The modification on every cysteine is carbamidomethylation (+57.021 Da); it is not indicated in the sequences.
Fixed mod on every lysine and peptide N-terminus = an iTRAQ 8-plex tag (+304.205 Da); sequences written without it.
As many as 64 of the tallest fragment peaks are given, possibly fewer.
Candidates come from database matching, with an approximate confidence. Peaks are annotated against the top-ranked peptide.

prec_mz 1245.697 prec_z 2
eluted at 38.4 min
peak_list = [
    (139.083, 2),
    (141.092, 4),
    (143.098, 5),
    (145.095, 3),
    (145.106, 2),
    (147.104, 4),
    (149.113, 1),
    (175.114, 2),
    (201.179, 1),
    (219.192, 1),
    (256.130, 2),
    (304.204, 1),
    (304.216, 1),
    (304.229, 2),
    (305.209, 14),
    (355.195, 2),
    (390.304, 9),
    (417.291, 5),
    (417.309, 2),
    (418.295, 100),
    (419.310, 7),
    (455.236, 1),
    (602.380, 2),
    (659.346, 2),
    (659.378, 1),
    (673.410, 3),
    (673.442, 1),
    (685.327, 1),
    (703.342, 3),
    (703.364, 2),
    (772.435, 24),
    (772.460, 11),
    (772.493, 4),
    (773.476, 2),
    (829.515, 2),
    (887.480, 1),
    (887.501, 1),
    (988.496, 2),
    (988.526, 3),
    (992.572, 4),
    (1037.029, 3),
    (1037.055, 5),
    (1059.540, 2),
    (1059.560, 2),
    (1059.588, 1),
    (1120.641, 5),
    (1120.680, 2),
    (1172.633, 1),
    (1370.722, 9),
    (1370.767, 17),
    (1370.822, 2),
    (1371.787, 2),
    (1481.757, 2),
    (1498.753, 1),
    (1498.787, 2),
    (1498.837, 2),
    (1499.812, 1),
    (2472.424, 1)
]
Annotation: y6 659.346, y7 +L 772.435, y9 +TD 988.496, y10 +A 1059.540, y11 +L 1172.633, y13 +PT 1370.722, y14 +Q 1498.787, y20++ 1037.029, b1 +I 418.295, b3 +PS 602.380, b4 +A 673.410, b5 +V 772.493, b6 +G 829.515, b7 +Y 992.572, b8 +Q 1120.641, y14-NH3 1481.757, a1 390.304, int. PSA 256.130, int. PSAV 355.195
Proposed peptides:
1. IPSAVGYQPTLATDLGGLQER - confident
Elemental formula: C103[13C]7H180N29[15N]O35; Calculated mass: 2489.3433 Da

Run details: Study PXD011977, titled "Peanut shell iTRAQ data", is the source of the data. This one is from Arachis hypogaea. Sample details: run type: fraction series; material: shell; extract: high-pH reversed-phase peptide fraction; itraq channels: mixed treatment conditions. Protein digestion was performed with trypsin. MS used: TripleTOF 5600.